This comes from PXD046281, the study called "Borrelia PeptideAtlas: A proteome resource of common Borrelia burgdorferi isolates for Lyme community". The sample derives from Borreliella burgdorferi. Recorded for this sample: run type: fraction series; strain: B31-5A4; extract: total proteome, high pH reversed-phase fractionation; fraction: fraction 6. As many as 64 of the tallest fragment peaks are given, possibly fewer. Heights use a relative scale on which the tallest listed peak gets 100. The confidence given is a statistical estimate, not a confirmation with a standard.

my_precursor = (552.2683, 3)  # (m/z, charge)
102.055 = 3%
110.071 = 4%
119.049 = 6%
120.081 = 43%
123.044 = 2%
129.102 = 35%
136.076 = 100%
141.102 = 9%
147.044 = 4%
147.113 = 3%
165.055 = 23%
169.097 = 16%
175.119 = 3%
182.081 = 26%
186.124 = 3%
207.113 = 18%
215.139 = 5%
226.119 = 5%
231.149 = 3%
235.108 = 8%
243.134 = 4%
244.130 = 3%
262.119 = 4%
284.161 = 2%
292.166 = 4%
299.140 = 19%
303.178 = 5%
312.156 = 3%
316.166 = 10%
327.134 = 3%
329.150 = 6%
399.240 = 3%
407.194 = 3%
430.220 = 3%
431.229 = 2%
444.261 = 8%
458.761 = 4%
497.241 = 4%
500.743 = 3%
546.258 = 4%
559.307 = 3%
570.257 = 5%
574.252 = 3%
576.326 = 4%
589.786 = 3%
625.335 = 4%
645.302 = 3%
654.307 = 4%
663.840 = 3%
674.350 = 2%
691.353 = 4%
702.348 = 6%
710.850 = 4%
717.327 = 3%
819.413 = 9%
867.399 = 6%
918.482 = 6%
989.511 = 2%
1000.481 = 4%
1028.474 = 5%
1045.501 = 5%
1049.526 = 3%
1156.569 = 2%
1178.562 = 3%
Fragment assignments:
m/z 175.119: y1
m/z 576.326: y4
m/z 691.353: y5
m/z 819.413: y6
m/z 918.482: y7
m/z 1049.526: y8
m/z 1178.562: y9
m/z 589.786: y9^2
m/z 654.307: y10^2
m/z 710.850: y11^2
m/z 235.108: b2
m/z 430.220: y3-H2O
m/z 645.302: y10-H2O^2
m/z 207.113: a2
m/z 102.055: imm(E)
m/z 120.081: imm(F)
Call: SFLEEMVQDKW(+15.99)AR - near certain, 99%
Elemental formula: C73H111N19O23S
Calculated mass: 1653.7821 Da
Share of listed intensity explained: 23%
Measured neutral mass: 1653.783 Da